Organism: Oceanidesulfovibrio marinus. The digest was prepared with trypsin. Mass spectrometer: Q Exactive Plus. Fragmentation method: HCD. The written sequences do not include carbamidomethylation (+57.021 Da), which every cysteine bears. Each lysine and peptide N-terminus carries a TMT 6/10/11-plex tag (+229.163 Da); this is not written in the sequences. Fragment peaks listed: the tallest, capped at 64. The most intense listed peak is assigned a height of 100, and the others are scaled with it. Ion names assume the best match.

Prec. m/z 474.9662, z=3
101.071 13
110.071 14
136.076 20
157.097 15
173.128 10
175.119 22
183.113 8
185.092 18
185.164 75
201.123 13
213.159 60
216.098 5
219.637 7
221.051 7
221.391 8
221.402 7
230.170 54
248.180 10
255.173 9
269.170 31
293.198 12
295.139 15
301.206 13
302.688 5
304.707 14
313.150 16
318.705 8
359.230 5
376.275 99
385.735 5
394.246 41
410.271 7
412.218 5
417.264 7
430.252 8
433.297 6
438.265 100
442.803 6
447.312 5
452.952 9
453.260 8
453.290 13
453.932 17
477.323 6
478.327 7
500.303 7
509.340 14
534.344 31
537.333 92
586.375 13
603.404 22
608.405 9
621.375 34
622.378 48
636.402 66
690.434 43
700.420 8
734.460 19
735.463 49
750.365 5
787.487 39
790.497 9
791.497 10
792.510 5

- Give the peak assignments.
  {"y1 +K": 376.275, "y3 +QV": 603.404, "y4 +S": 690.434, "y5 +P": 787.487, "y5^2+": 394.246, "b1 +A": 301.206, "b2 +H": 438.265, "b2^2+": 219.637, "b3 +V": 537.333, "b3^2+": 269.170, "b4 +V": 636.402, "b4^2+": 318.705, "y3-NH3": 586.375, "y5-NH3^2+": 385.735, "a2": 410.271, "a3": 509.340, "a4": 608.405, "internal-PS-CO": 157.097, "internal-PS": 185.092, "internal-SQ": 216.098, "internal-PSQ-H2O": 295.139, "internal-PSQ": 313.150, "internal-VPSQ": 412.218, "imm(Q)": 101.071, "imm(H)": 110.071, "whole tag": 230.170}

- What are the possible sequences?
  - AHVVPSQVK | 0.99